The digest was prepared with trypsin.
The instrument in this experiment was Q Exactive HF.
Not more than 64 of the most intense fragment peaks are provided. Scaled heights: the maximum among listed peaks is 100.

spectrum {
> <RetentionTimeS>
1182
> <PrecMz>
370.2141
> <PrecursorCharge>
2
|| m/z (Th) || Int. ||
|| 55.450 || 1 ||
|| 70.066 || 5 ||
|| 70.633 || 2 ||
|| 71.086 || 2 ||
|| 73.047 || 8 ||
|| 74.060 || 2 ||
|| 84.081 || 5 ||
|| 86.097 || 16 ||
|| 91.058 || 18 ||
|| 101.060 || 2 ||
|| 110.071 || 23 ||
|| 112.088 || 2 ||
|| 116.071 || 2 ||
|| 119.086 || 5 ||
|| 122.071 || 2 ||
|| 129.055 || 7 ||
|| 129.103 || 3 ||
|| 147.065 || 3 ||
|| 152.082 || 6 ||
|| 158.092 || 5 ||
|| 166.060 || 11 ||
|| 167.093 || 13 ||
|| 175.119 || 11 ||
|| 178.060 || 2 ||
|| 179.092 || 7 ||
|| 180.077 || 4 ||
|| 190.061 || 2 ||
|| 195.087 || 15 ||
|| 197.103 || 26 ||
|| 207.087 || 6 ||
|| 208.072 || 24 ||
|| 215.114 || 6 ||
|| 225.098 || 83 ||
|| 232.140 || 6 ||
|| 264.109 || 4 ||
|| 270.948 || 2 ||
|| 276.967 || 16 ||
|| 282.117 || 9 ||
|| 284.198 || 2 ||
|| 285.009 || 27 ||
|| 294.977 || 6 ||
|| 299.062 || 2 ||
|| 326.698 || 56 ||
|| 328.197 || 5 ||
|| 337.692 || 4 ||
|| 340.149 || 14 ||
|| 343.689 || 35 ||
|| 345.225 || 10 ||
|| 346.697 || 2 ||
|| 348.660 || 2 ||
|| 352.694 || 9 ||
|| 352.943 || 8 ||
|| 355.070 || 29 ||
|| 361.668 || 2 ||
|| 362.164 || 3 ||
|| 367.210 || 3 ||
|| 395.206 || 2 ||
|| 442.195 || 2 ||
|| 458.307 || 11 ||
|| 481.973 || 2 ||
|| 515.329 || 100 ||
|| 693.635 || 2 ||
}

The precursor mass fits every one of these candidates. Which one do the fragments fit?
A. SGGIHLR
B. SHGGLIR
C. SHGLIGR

Option C.

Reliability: 0.99
Fragment annotation: {"175.119": "y1", "232.140": "y2", "345.225": "y3", "458.307": "y4", "515.329": "y5", "326.698": "y6^2+", "225.098": "b2", "282.117": "b3", "395.206": "b4", "158.092": "y1-NH3", "215.114": "y2-NH3", "328.197": "y3-NH3", "207.087": "b2-H2O", "264.109": "b3-H2O", "197.103": "a2", "367.210": "a4", "167.093": "internal-HG-CO", "195.087": "internal-HG", "284.198": "internal-GLI", "86.097": "Imm-L/I", "110.071": "Imm-H", "112.088": "Imm-R-NH3"}